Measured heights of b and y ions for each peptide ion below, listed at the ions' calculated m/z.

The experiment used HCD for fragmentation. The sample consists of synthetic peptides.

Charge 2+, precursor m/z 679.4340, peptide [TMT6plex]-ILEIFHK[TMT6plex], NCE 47
343.254; 84 = b1
376.276; 73 = y1
456.338; 44 = b2
513.335; 43 = y2
585.381; 100 = b3
660.403; 17 = y3
698.465; 24 = b4
773.487; 5 = y4
845.533; 8 = b5
902.530; 3 = y5
1015.614; 3 = y6

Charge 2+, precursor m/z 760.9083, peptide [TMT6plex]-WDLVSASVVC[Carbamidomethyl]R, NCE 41
175.119; 57 = y1
335.150; 7 = y2
416.250; 26 = b1
531.276; 100 = b2
644.361; 57 = b3
691.356; 7 = y6
743.429; 59 = b4
778.388; 30 = y7
830.461; 19 = b5
901.498; 10 = b6
988.530; 27 = b7
990.540; 61 = y9
1105.567; 33 = y10
1346.698; 8 = b10

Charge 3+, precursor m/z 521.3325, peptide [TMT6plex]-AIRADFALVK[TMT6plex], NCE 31
285.700; 4 = b3++
321.218; 1 = b4++
376.276; 16 = y1
378.732; 100 = b5++
414.291; 1 = b2
452.266; 5 = b6++
475.344; 17 = y2
487.785; 6 = b7++
544.327; 8 = b8++
588.428; 10 = y3
593.861; 5 = b9++
659.465; 7 = y4
806.534; 27 = y5
974.562; 1 = b7
1087.646; 1 = b8
1186.715; 1 = b9

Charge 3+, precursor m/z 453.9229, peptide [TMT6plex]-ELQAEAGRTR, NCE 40
175.119; 93 = y1
245.148; 3 = y4++
276.167; 20 = y2
280.667; 79 = y5++
345.188; 3 = y6++
359.213; 100 = b1
380.707; 5 = y7++
444.736; 12 = y8++
472.297; 81 = b2
501.278; 30 = y9++
542.801; 5 = b8++
560.326; 18 = y5
600.355; 88 = b3
671.393; 43 = b4
689.369; 9 = y6
760.406; 15 = y7
800.435; 14 = b5
888.465; 6 = y8
1001.549; 3 = y9

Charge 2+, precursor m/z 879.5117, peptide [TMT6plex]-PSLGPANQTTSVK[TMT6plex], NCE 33
327.223; 2 = b1
376.276; 100 = y1
414.255; 60 = b2
475.344; 22 = y2
527.339; 73 = b3
562.376; 29 = y3
584.361; 60 = b4
587.835; 4 = y9++
616.346; 2 = y10++
663.424; 20 = y4
681.413; 2 = b5
752.450; 12 = b6
764.472; 19 = y5
866.493; 15 = b7
892.530; 11 = y6
994.552; 10 = b8
1006.573; 8 = y7
1077.610; 3 = y8
1095.600; 6 = b9
1174.663; 20 = y9
1196.647; 6 = b10
1231.684; 33 = y10
1283.679; 7 = b11
1344.768; 6 = y11
1382.748; 7 = b12
1431.800; 4 = y12

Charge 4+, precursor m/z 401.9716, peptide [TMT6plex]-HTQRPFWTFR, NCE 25
161.597; 2 = y2++
175.119; 24 = y1
184.118; 31 = b1++
212.121; 6 = y3++
234.642; 4 = b2++
251.484; 3 = b4+++
283.835; 4 = b5+++
298.671; 2 = b3++
305.161; 7 = y4++
322.187; 46 = y2
332.857; 13 = b6+++
367.229; 40 = b1
376.722; 11 = b4++
394.884; 15 = b7+++
413.552; 8 = y9+++
423.235; 100 = y3
425.248; 7 = b5++
427.221; 2 = y6++
498.782; 72 = b6++
505.272; 19 = y7++
569.301; 50 = y8++
591.822; 17 = b7++
609.314; 20 = y4
619.825; 48 = y9++
642.346; 5 = b8++
756.383; 4 = y5
853.436; 6 = y6

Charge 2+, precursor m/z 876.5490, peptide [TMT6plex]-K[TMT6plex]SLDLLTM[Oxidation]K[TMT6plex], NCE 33
376.276; 45 = y1
451.789; 5 = b4++
523.311; 9 = y2
587.428; 41 = b1
624.359; 14 = y3
674.460; 14 = b2
737.443; 5 = y4
787.544; 32 = b3
850.527; 18 = y5
902.571; 100 = b4
1015.655; 23 = b5
1128.739; 18 = b6
1165.670; 9 = y8
1229.787; 9 = b7